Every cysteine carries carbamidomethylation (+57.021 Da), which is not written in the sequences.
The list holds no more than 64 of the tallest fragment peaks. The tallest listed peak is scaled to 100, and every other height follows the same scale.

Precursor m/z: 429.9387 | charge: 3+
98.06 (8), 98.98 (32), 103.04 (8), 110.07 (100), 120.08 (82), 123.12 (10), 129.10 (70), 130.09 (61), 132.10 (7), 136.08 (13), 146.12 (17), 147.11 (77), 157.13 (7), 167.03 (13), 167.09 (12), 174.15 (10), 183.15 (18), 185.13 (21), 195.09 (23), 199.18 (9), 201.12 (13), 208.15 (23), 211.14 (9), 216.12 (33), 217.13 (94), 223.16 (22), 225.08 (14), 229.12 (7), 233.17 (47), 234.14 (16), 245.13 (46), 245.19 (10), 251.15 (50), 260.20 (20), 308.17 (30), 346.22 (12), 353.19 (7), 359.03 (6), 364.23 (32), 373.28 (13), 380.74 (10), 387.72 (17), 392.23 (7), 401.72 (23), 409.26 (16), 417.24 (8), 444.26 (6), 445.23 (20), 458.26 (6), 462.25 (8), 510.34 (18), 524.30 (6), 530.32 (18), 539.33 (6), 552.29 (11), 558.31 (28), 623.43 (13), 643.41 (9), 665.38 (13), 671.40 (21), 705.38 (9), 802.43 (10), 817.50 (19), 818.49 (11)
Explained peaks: y1 +K 147.11, y2 +L 260.20, y3 +L 373.28, y4 +H 510.34, y5 +L 623.43, y6²⁺ +H 380.74, y7 +G 817.50, y7²⁺ 409.26, y9²⁺ +FI 539.33, b2 +LP 211.14, b6 665.38, b8²⁺ +LH 458.26, y1-H2O 129.10, y1-NH3 130.09, a2 183.15, internal IGH 308.17, internal LHL 364.23, internal GHLH 445.23, internal PFIGH 552.29, Imm-H 110.07, Imm-F 120.08
Plausible peptides:
1) LPFIGHLHLLK (99%)
Mods: none; Formula: C64H102N16O12; Calculated mass: 1286.7863 Da; Matched intensity: 46%; Backbone bonds with an ion: 8 of 10; Measured neutral mass: 1286.794 Da; Order not fixed by the main ion series: L1-P2, F3-I4

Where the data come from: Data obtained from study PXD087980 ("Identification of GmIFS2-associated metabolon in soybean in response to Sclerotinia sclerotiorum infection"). The sample derives from Glycine max. The sample: strain: Williams 82; material: stem; genotype: GmIFS2-YFP transgenic; treatment: Sclerotinia sclerotiorum infection; extract: anti-GFP co-immunoprecipitation. Proteolysis was carried out with trypsin. Acquired on Q Exactive.